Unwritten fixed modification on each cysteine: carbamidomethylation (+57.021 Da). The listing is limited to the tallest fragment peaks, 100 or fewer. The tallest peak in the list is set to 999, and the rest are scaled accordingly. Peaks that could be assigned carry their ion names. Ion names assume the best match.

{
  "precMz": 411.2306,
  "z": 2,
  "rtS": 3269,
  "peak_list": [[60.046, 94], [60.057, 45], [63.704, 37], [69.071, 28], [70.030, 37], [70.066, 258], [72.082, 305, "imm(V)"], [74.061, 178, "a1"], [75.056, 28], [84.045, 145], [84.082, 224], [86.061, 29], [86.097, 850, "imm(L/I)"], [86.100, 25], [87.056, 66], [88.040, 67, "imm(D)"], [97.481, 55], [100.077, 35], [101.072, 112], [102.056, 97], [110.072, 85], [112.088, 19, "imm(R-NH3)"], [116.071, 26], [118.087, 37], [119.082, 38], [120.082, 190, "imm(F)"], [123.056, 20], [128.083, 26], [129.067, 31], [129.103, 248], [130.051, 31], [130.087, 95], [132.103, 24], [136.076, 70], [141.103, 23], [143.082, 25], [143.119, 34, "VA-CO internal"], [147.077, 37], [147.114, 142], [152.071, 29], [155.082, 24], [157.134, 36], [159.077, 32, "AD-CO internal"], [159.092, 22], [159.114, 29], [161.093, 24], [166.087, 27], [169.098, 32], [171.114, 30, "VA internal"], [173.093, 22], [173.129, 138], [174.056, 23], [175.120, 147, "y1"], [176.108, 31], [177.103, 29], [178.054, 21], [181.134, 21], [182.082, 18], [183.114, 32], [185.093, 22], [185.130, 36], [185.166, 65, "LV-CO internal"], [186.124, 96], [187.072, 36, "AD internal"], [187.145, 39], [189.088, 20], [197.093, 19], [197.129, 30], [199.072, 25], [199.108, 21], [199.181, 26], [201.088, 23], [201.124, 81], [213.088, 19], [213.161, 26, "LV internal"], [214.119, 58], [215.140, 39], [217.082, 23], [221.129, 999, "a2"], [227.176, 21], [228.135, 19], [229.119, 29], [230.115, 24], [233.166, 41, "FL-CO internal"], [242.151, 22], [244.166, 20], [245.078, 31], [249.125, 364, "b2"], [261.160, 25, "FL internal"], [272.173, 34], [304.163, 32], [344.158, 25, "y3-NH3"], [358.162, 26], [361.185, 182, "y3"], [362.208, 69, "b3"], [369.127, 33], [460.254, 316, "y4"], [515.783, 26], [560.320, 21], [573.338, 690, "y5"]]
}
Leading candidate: TFLVADR, probability 0.70; else TFLVGER, probability 0.15
More than one sequence is compatible with the scan.
Neutral mass: 820.447 Da

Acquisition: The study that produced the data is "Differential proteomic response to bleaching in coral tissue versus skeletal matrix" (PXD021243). The sample: organism: Montipora capitata; material: skeletal matrix; treatment: non-bleached. Cleaved with trypsin. MS/MS on Q Exactive, fragmentation by HCD.